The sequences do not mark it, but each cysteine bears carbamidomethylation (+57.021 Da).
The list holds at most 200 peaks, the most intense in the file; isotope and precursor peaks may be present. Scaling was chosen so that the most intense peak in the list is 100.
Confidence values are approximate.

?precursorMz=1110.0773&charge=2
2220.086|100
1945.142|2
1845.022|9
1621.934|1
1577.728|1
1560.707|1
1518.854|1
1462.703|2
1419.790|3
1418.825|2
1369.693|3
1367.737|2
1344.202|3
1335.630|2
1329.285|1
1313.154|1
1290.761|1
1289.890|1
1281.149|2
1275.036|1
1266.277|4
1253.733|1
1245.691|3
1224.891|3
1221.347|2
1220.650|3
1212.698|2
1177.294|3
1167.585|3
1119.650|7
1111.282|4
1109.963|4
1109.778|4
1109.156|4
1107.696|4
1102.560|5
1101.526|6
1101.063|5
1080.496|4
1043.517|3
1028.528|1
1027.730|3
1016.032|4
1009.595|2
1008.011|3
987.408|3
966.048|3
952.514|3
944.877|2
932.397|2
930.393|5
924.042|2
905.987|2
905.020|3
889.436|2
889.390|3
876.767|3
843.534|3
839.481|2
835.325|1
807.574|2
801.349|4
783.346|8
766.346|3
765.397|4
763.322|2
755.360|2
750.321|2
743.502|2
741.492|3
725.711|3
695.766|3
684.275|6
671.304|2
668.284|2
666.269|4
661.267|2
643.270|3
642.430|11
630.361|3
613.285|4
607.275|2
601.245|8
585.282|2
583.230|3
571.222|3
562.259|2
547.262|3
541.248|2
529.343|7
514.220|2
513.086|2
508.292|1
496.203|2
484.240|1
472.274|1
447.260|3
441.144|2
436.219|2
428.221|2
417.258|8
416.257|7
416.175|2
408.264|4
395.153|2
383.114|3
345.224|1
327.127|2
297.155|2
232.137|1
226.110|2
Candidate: STEGPETVEGIYNTVLLAIGR (0.99)
Mods: none | Elemental formula: C97H159N25O34 | Mass error: -3.6 ppm | Share of listed intensity explained: 23% | Organism: Mus musculus | Precursor neutral mass: 2218.140 Da | Residues whose order the peaks leave open: S1-T2, E3-G4, P5-E6, T7-V8, Y12-T14, G20-R21
Ions assigned: 642.43 y_6, 1845.02 y_17, 783.35 b_8-18, 601.25 b_6, 1119.65 y_10, 529.34 y_5, 416.26 y_4, 684.28 b_7-18, 1101.06 prec-18^2, 930.39 b_9, 1016.03 y_19^2, 801.35 b_8, 583.23 b_6-18, 741.49 y_7, 987.41 b_10, 1418.83 y_13, 1560.71 b_15-17, 345.22 y_3, 232.14 y_2, 1577.73 b_15

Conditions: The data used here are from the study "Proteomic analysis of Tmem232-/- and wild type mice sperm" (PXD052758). Organism of origin: Mus musculus. The peptides result from digestion with trypsin. Analysis was carried out on timsTOF Pro. The software merged each recognised isotope cluster into one peak at charge 1.